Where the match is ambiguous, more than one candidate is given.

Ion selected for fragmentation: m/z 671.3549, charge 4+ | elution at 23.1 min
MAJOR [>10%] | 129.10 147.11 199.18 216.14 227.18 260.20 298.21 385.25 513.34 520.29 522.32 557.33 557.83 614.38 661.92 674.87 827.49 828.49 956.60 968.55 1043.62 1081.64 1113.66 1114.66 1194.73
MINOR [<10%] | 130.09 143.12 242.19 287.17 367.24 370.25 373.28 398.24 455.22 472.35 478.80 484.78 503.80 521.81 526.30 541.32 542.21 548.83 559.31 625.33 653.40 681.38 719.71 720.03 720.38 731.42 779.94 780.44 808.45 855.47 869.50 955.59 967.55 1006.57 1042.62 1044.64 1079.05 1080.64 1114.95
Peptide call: GLAGVQPGEEEGPLVDQPGLKPETHK
Chance of being right: 90%
Not ruled out: nothing close
Calculated monoisotopic mass: 2681.3661 Da
Precursor error: +9.1 ppm
Matched intensity: 17%
Species: Nitratidesulfovibrio vulgaris
Order not fixed by the main ion series: G1-V5, P7-E11, P13-L14, D16-Q17, P18-H25
Peak identities:
ion	m/z
y1	147.11
y9	1006.57
y9²⁺	503.80
y11²⁺	625.33
y12²⁺	674.87
y14²⁺	779.94
y14³⁺	520.29
y15²⁺	808.45
y20²⁺	1079.05
y20³⁺	719.71
b5	398.24
b6	526.30
y1-H2O	129.10
y1-NH3	130.09
y10-NH3²⁺	559.31
a2	143.12
a5	370.25
y14²⁺+i	780.44
Another precursor seems to contribute: LLASKPEEVLLK (2+), giving b2 227.18, y2 260.20, b3 298.21, y3 373.28, b4 385.25, y4 472.35, b5 513.34, y7 827.49, y8 955.59, b9 967.55, y9 1042.62, b10 1080.64, y10 1113.66

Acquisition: Species listed for the study: Nitratidesulfovibrio vulgaris str. Hildenborough and Methanococcus maripaludis S2. Experimental condition: material: whole cells; medium: CCMA medium, anaerobic, 37 °C; time: stationary phase. Digested with trypsin. Spectra were recorded on Orbitrap Exploris 480 using HCD fragmentation.